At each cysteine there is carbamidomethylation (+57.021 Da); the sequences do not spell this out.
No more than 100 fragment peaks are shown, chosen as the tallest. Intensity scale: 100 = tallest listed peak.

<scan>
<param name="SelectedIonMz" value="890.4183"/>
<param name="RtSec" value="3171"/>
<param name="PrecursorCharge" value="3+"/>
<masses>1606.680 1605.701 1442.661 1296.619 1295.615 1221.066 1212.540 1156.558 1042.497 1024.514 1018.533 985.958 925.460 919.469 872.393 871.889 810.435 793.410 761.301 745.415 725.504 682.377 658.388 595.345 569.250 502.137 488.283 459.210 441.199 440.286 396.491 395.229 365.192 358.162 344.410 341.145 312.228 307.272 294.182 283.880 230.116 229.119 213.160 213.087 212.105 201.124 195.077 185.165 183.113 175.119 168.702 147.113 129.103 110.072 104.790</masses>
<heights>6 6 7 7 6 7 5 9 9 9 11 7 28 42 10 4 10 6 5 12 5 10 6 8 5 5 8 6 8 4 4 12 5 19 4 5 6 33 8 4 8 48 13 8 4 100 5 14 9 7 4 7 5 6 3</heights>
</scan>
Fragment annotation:
mz,ion
147.11,y1
294.18,y2
395.23,y3
595.35,y5
682.38,y6
810.44,y7
925.46,y8
1024.51,y9
1442.66,y13
1605.70,y14
871.89,y15++
1156.56,y20++
1221.07,y21++
229.12,b2
358.16,b3
459.21,b4
129.10,y1-H2O
793.41,y7-NH3
1212.54,y21-NH3++
441.20,b4-H2O
569.25,b5-H2O
201.12,a2
212.11,internal TQ-H2O
230.12,internal TQ
365.19,internal NLH
110.07,imm(H)
Best hit: DIETQLNLHYGSNCVDQSSITFK, weak, 50%; DLETQLNLHYGSNCVDQSSITFK, weak, 50%
The I/L forms fit the peaks equally well.
Observed mass: 2668.233 Da

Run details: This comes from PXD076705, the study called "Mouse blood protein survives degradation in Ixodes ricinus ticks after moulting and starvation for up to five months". The sample analysed here came from Ixodes ricinus. Conditions of this sample: material: whole tick protein extract (pooled ticks). The protease used was trypsin. Note that the data were acquired on Q Exactive HF with HCD fragmentation.